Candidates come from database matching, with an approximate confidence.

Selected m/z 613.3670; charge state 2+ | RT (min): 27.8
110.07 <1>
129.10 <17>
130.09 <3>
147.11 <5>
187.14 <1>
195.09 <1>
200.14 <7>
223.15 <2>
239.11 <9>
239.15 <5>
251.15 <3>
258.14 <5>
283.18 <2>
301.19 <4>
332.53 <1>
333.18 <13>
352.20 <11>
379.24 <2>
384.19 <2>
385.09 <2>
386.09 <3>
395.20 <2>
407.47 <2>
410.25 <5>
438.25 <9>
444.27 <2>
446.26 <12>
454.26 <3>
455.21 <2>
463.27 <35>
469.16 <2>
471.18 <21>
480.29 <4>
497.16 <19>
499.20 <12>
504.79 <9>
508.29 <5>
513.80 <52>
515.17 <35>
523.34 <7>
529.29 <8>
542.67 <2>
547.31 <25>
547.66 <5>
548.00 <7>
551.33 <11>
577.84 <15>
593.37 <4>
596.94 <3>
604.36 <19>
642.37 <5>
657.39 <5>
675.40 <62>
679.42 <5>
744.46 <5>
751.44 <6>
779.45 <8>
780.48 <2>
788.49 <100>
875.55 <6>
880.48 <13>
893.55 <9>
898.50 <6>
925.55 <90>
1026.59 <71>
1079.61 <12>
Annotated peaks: y1 (147.11) | y3 (333.18) | y4 (446.26) | y5 (547.31) | y6 (675.40) | y7 (788.49) | y8 (925.55) | y8(2+) (463.27) | y9 (1026.59) | y9(2+) (513.80) | y10(2+) (577.84) | b2 (200.14) | b3 (301.19) | b4 (438.25) | b5 (551.33) | b6 (679.42) | b7 (780.48) | b8 (893.55) | b10 (1079.61) | y1-H2O (129.10) | y1-NH3 (130.09) | y2-H2O (258.14) | y5-H2O (529.29) | y6-H2O (657.39) | y9-H2O(2+) (504.79) | b3-H2O (283.18) | b8-H2O (875.55) | a4 (410.25) | a5 (523.34) | precursor-H2O(2+) (604.36) | int. HL-CO (223.15) | int. TH (239.11) | int. HL (251.15) | int. THL (352.20) | int. HLK (379.24) | int. KTHL (480.29) | H immonium (110.07)
Top hit: AKTHLKTLGEK
Confidence in the match: 0.99
Mods: none | Matched intensity: 78% | Bonds covered: 9 of 10 | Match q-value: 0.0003 | Protein: Apolipoprotein A-I (Apoa1, Q00623) | Position in protein: 217-227 | Observed mass: 1224.719 Da

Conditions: The sample was taken from Mus musculus. Conditions of this sample: strain: CBB6F1; material: mandible (dentary); genotype: wild type; treatment: post-mortem at 21 °C; time: 24 h post-mortem. The protein sample was treated with trypsin for digestion. Instrument for these spectra: Q Exactive.